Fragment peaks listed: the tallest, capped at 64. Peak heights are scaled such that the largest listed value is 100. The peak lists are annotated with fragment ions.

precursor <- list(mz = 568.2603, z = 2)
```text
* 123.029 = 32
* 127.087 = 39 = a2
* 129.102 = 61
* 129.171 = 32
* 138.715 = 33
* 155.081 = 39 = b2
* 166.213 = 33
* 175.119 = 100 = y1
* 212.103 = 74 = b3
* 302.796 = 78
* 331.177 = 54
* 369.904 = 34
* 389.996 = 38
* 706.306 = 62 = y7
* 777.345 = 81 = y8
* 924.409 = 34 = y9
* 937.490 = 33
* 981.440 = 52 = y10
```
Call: GPGFAGSGSQDR
How sure: 0.90
Formula: C46H70N16O18
Calculated mass: 1134.5054 Da
Precursor error: +0.6 ppm
Cleavages seen: 5 of 11
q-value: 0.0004
Source protein: 1,3-beta-glucanosyltransferase (NFIA_033470, A1CYG1)
Residues: 378-389
Neutral mass: 1134.506 Da

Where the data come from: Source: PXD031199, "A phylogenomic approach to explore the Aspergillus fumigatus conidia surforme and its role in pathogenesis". Conditions of this sample: material: conidial surface peptides (trypsin shaving); medium: potato dextrose agar. Enzyme: trypsin. The experiment used Q Exactive HF as its mass spectrometer.